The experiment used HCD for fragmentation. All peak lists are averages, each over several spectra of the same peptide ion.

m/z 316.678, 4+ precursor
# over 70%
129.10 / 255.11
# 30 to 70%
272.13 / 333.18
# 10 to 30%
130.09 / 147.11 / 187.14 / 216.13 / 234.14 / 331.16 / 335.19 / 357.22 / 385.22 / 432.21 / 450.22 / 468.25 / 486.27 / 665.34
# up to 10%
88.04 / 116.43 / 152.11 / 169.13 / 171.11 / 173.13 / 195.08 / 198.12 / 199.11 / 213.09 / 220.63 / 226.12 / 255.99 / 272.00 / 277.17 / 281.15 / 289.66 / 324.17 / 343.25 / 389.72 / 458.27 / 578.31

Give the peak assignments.
147.11: y1 +K; 234.14: y2 +S; 335.19: y3 +T; 450.22: y4 +D; 578.31: y5 +K; 289.66: y5++; 665.34: y6 +S; 333.18: y6++; 389.72: y7++ +I; 272.13: b2 +DR; 385.22: b3 +L; 486.27: b4 +T; 129.10: y1-H2O; 130.09: y1-NH3; 216.13: y2-H2O; 432.21: y4-H2O; 281.15: y5-NH3++; 324.17: y6-H2O++; 255.11: b2-NH3; 468.25: b4-H2O; 88.04: a1; 357.22: a3; 458.27: a4; 331.16: int(SKD)

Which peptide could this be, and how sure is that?
DRLTISKDTSK
P(correct): 0.99

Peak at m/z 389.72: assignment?
That's y7++ at m/z 389.72, in other words the last 7 residues (ISKDTSK), charge 2+.

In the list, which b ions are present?
b2, b3 and b4.